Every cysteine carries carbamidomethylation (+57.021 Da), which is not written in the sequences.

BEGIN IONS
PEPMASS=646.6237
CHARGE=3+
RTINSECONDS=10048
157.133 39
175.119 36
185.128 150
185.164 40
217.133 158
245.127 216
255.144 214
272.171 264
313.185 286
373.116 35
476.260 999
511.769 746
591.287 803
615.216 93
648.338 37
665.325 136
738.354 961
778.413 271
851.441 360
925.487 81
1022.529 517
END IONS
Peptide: IAQPDCANGCLFDGFPR
How sure: very high
Molecular formula: C83H124N24O26S2
Calculated monoisotopic mass: 1936.8560 Da
From protein: Adenylate kinase (adk, P0A136)
Position in protein: 72-88
Taxon: Pseudomonas putida
Precursor neutral mass: 1936.849 Da
Order taken from the database: I1-A2, P4-C10, G14-F15
Ion assignments: 157.133 a2, 175.119 y1, 185.128 b2, 217.133 int(FP-28), 245.127 int(FP), 255.144 y2-17, 272.171 y2, 313.185 b3, 373.116 int(PDC), 476.260 y4, 591.287 y5, 615.216 int(PDCANG), 738.354 y6, 851.441 y7

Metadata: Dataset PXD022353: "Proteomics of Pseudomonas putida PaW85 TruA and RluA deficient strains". The sample was obtained from Pseudomonas putida KT2440. Sample details: strain: PaW85 (KT2440 isogenic); material: whole cells; genotype: wild type; medium: M9 glucose + casamino acids; time: mid-log phase. Digestion of the proteins employed trypsin. The peptides were measured on LTQ Orbitrap XL.